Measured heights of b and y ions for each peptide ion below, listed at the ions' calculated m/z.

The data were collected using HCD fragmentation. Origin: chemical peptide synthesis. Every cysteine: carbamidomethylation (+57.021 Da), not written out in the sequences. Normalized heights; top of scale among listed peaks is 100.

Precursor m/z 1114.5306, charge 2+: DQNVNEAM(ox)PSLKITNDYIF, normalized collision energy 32
166.086=4 y1+
244.093=100 b2+
279.170=13 y2+
358.136=85 b3+
457.204=43 b4+
571.247=6 b5+
700.290=17 b6+
771.327=15 b7+
772.351=4 y6+
918.362=12 b8+
1013.530=8 y8+
1310.699=15 y11+

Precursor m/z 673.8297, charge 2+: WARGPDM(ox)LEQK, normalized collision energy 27
147.113=47 y1+
275.171=65 y2+
404.214=7 y3+
414.225=21 b3+
415.684=8 b7++
472.226=16 b8++
517.298=6 y4+
536.748=17 b9++
545.271=18 y9++
580.790=8 y10++
600.777=23 b10++
683.326=77 b6+
830.361=15 b7+
933.435=10 y8+
943.445=28 b8+
1072.488=100 b9+
1200.547=39 b10+

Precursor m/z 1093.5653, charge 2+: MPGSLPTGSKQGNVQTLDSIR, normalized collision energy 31
175.119=15 y1+
229.101=4 b2+
286.122=5 b3+
288.203=3 y2+
373.154=23 b4+
375.235=47 y3+
486.238=25 b5+
490.262=11 y4+
583.291=1 b6+
603.346=6 y5+
679.873=4 y12++
684.339=3 b7+
704.394=12 y6+
723.389=2 y13++
741.360=2 b8+
751.900=7 y14++
802.424=5 y15++
828.392=3 b9+
832.452=16 y7+
850.950=100 y16++
907.492=16 y17++
931.521=11 y8+
951.008=7 y18++
956.487=4 b10+
979.519=16 y19++
1028.045=36 y20++
1045.564=7 y9+
1084.546=29 b11+
1102.585=32 y10+
1141.567=2 b12+
1230.644=28 y11+
1255.610=2 b13+
1354.678=2 b14+
1358.739=12 y12+
1445.771=9 y13+
1482.737=2 b15+
1502.792=17 y14+
1603.840=9 y15+
1700.893=89 y16+
1811.896=5 b18+
1813.977=2 y17+
1958.030=4 y19+

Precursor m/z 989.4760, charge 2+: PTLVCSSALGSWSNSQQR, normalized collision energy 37
175.119=57 y1+
199.108=66 b2+
312.192=66 b3+
411.260=18 b4+
518.268=9 y4+
632.311=9 y5+
719.343=29 y6+
905.422=20 y7+
992.454=18 y8+
1049.476=100 y9+
1162.560=49 y10+
1233.597=26 y11+
1259.609=67 b12+
1320.629=37 y12+
1407.661=49 y13+
1567.692=76 y14+
1666.760=16 y15+

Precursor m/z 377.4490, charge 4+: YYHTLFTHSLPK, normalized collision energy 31
122.586=1 y2++
147.113=30 y1+
232.600=2 b3++
244.166=100 y2+
277.157=1 y7+++
283.124=2 b4++
291.174=21 y5++
341.698=15 y6++
357.250=10 y3+
394.221=24 y10+++
413.200=5 b6++
415.232=18 y7++
444.282=27 y4+
448.575=8 y11+++
463.724=1 b7++
464.193=11 b3+
471.774=3 y8++
522.298=7 y9++
532.253=3 b8++
565.241=2 b4+
575.769=2 b9++
581.341=15 y5+
590.827=2 y10++
678.325=1 b5+
682.388=13 y6+
825.393=1 b6+
829.457=12 y7+
926.441=1 b7+
942.541=1 y8+
1043.588=1 y9+

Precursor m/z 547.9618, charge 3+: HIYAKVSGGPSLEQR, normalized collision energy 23
175.119=1 y1+
251.150=36 b2+
303.178=17 y2+
356.711=7 b6++
365.198=11 y6++
400.227=6 b7++
414.214=2 b3+
428.737=4 b8++
432.220=2 y3+
457.248=8 b9++
465.736=4 y9++
485.251=2 b4+
515.270=5 y10++
549.291=2 b11++
579.317=6 y11++
605.833=1 b12++
613.346=7 b5+
614.836=6 y12++
632.336=2 y5+
670.354=14 b13++
696.367=100 y13++
712.414=2 b6+
729.389=11 y6+
752.910=34 y14++
786.410=7 y7+
843.432=12 y8+
913.489=4 b9+
930.464=18 y9+
1029.532=5 y10+

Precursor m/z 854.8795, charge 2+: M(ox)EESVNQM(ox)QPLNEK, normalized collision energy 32
147.113=8 y1+
276.155=10 y2+
277.085=42 b2+
390.198=26 y3+
406.128=34 b3+
493.160=11 b4+
503.282=7 y4+
600.335=100 y5+
728.394=4 y6+
875.429=14 y7+
981.365=3 b8+
1003.488=3 y8+
1117.531=31 y9+
1216.599=4 y10+
1303.631=13 y11+
1432.674=4 y12+

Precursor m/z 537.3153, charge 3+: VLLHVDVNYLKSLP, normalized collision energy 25
116.071=100 y1+
213.160=13 b2+
229.155=8 y2+
326.244=4 b3+
339.203=6 b6++
388.737=4 b7++
444.282=14 y4+
445.758=10 b8++
463.303=6 b4+
527.290=5 b9++
557.366=23 y5+
562.371=5 b5+
677.398=25 b6+
691.396=21 b12++
699.393=4 y12++
720.429=11 y6+
747.938=13 b13++
776.466=30 b7+
834.472=4 y7+
890.509=33 b8+
1053.573=12 b9+
1166.657=19 b10+

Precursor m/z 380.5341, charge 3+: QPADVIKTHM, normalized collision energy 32
150.058=39 y1+
287.117=100 y2+
315.176=17 y5++
364.710=20 y6++
388.165=69 y3+
422.223=19 y7++
457.742=20 y8++
506.268=11 y9++
511.251=6 b5+
516.260=85 y4+
629.344=58 y5+
728.412=14 y6+
843.439=10 y7+
914.476=4 y8+